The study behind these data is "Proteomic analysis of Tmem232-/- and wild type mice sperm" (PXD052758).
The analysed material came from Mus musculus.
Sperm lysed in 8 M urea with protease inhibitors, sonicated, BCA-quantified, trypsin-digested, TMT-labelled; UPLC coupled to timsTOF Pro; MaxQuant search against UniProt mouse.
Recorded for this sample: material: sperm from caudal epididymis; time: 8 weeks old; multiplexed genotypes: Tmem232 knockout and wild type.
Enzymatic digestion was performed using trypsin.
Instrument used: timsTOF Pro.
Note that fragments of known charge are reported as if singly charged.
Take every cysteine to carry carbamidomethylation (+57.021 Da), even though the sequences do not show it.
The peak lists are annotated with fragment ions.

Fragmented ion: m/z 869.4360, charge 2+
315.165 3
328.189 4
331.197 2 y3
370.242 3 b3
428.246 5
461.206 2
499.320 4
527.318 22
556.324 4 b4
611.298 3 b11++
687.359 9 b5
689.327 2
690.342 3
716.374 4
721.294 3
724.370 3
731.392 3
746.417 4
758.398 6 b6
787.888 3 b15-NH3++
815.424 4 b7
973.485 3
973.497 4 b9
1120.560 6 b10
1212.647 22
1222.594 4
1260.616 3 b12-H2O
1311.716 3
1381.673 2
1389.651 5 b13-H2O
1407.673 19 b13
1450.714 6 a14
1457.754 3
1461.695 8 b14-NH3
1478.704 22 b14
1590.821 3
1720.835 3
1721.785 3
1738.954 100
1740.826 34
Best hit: KLQWMAGGTFTGEALQ (almost certain, 99%)
Modifications: none
Elemental formula: C78H120N20O23S
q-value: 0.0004
Source protein: Collagen alpha-1(VI) chain (Col6a1, Q04857)
Residues the ladder does not order: K1-Q3, G8-T9, G12-E13, L15-Q16